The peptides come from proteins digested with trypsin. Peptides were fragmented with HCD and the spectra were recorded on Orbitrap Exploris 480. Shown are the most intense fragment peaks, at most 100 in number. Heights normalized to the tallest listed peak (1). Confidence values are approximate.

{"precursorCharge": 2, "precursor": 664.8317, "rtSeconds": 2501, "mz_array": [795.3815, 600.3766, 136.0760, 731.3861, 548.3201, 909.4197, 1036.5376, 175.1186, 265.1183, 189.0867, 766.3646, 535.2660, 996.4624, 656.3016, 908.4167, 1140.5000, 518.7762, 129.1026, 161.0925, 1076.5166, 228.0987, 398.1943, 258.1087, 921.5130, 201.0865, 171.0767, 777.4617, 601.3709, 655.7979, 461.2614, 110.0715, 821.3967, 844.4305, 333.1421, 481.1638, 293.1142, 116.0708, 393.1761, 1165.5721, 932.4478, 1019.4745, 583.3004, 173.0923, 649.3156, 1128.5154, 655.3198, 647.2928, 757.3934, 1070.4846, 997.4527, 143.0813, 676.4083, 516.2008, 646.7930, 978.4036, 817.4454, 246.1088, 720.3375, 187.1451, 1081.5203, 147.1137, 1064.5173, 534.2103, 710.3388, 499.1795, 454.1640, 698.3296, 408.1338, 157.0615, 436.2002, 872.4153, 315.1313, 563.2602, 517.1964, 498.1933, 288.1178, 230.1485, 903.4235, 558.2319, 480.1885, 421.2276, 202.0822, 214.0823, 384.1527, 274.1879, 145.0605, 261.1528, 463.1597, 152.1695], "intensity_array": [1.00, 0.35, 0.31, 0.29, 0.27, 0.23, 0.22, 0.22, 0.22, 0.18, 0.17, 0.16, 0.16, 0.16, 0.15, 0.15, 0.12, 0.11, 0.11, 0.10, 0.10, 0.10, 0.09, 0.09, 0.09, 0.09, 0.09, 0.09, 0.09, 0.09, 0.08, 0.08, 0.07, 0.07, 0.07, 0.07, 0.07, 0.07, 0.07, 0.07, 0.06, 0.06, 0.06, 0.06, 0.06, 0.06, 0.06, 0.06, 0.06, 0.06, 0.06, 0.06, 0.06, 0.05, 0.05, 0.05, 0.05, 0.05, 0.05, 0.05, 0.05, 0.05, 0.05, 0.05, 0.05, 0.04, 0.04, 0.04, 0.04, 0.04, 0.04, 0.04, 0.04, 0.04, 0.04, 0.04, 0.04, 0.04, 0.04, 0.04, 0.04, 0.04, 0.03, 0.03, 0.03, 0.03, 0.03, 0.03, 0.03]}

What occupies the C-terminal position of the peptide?
Arginine, i.e. R.

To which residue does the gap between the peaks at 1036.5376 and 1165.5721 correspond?
The two peaks differ by 129.0345; this matches glutamate (E), residue mass 129.0426.

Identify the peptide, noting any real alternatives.
YEDGSTKPLYR
Estimated confidence: 90%
Next best: -

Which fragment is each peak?
Y immonium	136.0760
y1	175.1186
a2	265.1183
b2	293.1142
b3	408.1338
y8^2	461.2614
y9^2	518.7762
y4	548.3201
y10^2	583.3004
precursor-NH3^2	656.3016
y5	676.4083
y6	777.4617
y8	921.5130
y9	1036.5376
y10	1165.5721
Further peaks fit a co-eluting peptide: STGSSNPYNM[Oxidation]VR (2+), giving b2 189.0867, b3 246.1088, y2 274.1879, b4 333.1421, y4 535.2660, y5 698.3296, y6 795.3815, y7 909.4197, y8 996.4624